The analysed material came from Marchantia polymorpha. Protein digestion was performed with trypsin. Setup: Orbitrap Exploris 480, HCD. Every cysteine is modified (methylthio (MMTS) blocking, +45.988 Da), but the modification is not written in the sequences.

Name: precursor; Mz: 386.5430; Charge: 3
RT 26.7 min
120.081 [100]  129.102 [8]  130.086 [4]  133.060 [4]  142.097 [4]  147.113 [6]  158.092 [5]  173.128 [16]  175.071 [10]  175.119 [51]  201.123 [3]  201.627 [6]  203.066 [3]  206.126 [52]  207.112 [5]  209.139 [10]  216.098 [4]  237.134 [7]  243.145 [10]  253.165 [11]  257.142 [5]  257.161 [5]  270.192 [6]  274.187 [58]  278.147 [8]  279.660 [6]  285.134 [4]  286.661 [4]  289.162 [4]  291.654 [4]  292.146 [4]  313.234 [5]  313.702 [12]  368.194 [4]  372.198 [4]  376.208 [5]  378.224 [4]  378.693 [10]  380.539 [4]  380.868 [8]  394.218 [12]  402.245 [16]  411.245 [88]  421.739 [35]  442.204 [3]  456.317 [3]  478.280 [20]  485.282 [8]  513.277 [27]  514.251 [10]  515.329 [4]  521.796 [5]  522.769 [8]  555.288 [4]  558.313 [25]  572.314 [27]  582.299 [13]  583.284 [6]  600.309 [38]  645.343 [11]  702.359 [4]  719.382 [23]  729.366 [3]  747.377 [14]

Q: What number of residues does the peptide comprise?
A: Residues: 9.

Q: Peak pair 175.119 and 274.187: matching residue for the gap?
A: A residue mass of 99.068, that of valine (V), matches the observed gap of 99.068.

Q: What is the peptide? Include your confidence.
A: IRDQSFHVR
Confidence in the match: 0.99

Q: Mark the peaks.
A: 120.081 -> imm. F, 158.092 -> y1-NH3, 175.119 -> y1, 206.126 -> y3++, 209.139 -> internal-HV-CO, 216.098 -> internal-QS, 237.134 -> internal-HV, 253.165 -> b2-NH3, 257.142 -> b4++, 257.161 -> y2-NH3, 270.192 -> b2, 274.187 -> y2, 279.660 -> y4++, 285.134 -> internal-FH, 291.654 -> b5-H2O++, 292.146 -> b5-NH3++, 368.194 -> b3-NH3, 378.693 -> y6-NH3++, 380.539 -> precursor-H2O+++, 380.868 -> precursor-NH3+++, 394.218 -> y3-NH3, 411.245 -> y3, 485.282 -> a4, 513.277 -> b4, 514.251 -> y8-NH3++, 522.769 -> y8++, 558.313 -> y4, 572.314 -> a5, 582.299 -> b5-H2O, 583.284 -> b5-NH3, 600.309 -> b5, 645.343 -> y5, 719.382 -> a6, 729.366 -> b6-H2O, 747.377 -> b6